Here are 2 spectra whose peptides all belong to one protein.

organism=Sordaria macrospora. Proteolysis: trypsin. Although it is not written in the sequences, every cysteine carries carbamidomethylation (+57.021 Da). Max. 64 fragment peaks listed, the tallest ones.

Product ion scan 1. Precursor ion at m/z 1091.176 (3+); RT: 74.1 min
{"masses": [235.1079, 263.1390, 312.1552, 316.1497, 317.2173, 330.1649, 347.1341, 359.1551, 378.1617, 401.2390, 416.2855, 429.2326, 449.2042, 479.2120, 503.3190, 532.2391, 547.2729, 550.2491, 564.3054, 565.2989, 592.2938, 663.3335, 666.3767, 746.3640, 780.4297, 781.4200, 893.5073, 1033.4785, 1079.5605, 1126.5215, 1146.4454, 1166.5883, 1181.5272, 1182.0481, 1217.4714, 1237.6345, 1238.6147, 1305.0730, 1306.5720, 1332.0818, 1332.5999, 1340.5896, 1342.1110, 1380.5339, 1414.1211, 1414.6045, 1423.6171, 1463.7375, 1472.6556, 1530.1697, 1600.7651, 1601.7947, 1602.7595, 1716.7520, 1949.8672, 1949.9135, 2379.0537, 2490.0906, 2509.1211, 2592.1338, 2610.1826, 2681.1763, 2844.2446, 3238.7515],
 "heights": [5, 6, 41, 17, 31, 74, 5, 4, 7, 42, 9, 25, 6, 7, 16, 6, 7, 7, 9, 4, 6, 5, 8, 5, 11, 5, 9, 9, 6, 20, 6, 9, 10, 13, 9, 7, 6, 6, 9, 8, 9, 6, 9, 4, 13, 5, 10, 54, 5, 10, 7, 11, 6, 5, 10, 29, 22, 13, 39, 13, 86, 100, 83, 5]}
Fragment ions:
* 330.1649 = b3
* 1463.7375 = y14
* 401.2390 = a4
* 312.1552 = b3-H2O
* 317.2173 = y3
* 1949.9135 = y18
* 429.2326 = b4
* 2379.0537 = y21
* 316.1497 = internal TDV
* 503.3190 = y5
* 2490.0906 = y22-H2O
* 2592.1338 = y23-NH3
* 780.4297 = y7
* 1181.5272 = y21-NH3++
* 893.5073 = y8
* 416.2855 = y4
* 1166.5883 = y11
* 1332.0818 = y24-NH3++
* 666.3767 = y6
* 1237.6345 = y12
* 479.2120 = internal TDVY
* 378.1617 = internal DVY
* 1600.7651 = y15
* 1305.0730 = y23++
* 449.2042 = internal DVYA
* 592.2938 = b5
* 1340.5896 = y24++
* 1079.5605 = y10
* 263.1390 = internal VY
* 663.3335 = b6
* 235.1079 = internal YA
* 746.3640 = b7-H2O
* 359.1551 = internal TEQ
Candidate: LTDVYATEQWDSFDHPEASGEINYSVLGK
Confidence: 99%

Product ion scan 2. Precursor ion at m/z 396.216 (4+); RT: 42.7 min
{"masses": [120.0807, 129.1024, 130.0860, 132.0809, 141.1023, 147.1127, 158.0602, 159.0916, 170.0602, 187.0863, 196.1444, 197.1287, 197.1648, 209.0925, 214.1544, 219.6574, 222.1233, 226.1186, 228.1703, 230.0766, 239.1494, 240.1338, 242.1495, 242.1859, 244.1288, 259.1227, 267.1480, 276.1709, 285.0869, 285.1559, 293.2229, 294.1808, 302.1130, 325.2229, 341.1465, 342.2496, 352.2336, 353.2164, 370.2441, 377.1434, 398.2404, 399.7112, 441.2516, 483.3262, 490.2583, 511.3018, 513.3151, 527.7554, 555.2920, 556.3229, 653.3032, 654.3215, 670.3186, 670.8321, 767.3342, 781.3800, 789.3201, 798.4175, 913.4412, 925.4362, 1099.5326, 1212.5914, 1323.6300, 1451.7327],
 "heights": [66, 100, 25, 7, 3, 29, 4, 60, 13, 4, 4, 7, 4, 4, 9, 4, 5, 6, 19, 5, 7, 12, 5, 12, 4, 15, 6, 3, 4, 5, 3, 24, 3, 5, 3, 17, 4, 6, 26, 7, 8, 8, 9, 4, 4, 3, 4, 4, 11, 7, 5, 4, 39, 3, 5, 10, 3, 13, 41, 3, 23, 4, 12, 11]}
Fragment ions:
* 129.1024 = y1-H2O
* 120.0807 = F immonium
* 159.0916 = W immonium
* 913.4412 = y7
* 670.3186 = y5
* 147.1127 = y1
* 370.2441 = b3
* 130.0860 = y1-NH3
* 294.1808 = y2
* 1099.5326 = y8
* 342.2496 = a3
* 798.4175 = y6
* 1323.6300 = y10-NH3
* 242.1859 = b2
* 1451.7327 = y11-NH3
* 555.2920 = y4
* 781.3800 = y6-NH3
* 441.2516 = y3
* 214.1544 = internal QI-CO
* 399.7112 = y6++
* 377.1434 = internal DNF
* 556.3229 = internal KQIW
* 353.2164 = b3-NH3
* 230.0766 = internal DN
* 242.1495 = internal QI
* 490.2583 = y11+++
* 483.3262 = b4
* 1212.5914 = y9
* 352.2336 = b3-H2O
* 244.1288 = internal DK
* 276.1709 = y2-H2O
* 302.1130 = internal WD
* 670.8321 = y10++
Candidate: IKQIWDKDNFFK
Confidence: 99%

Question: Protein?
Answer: FAD-binding PCMH-type domain-containing protein (SMACR_09130, A0A8S8ZHL6).

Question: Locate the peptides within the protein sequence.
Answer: IKQIWDKDNFFK (516-527), LTDVYATEQWDSFDHPEASGEINYSVLGK (609-637).

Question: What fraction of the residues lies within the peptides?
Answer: Sequence coverage: 41/647 residues, 6%.